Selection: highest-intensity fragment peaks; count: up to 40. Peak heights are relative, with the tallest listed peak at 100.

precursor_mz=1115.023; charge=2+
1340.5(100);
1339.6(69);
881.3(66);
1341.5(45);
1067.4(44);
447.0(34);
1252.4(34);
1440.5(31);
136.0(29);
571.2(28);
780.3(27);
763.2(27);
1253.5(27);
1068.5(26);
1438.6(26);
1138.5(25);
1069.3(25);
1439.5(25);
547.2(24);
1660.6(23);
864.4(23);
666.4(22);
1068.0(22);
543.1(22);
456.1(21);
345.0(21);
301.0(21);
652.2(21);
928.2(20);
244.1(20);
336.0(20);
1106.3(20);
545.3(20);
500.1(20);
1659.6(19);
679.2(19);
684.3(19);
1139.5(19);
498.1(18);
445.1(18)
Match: VDIQDGYVSNAWTQAQMFR
Reliability: 99%
PTMs: none; Theoretical neutral mass: 2228.0321 Da; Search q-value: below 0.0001; Source protein: Hydrogen:quinone oxidoreductase (Tery_3368, Q10Z54); Species: Trichodesmium erythraeum; Precursor neutral mass: 2228.031 Da
Fragment annotation: 136.0 is Y immonium, 456.1 is b4, 543.1 is a5, 571.2 is b5, 652.2 is y5, 780.3 is y6, 864.4 is y7-NH3, 881.3 is y7, 1067.4 is y8, 1138.5 is y9, 1139.5 is y9 isotope, 1252.4 is y10, 1253.5 is y10 isotope, 1339.6 is y11, 1438.6 is y12, 1439.5 is y12 isotope

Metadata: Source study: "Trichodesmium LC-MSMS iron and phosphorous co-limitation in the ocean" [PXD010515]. This one is from Trichodesmium erythraeum IMS101. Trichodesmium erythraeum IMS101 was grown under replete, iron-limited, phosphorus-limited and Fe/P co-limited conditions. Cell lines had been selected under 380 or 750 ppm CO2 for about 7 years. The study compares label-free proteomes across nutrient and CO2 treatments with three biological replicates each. Conditions of this sample: strain: IMS101. The peptides result from digestion with trypsin. Tandem mass spectra were obtained on Orbitrap Fusion. Expect fragment mass errors of up to 0.5 m/z.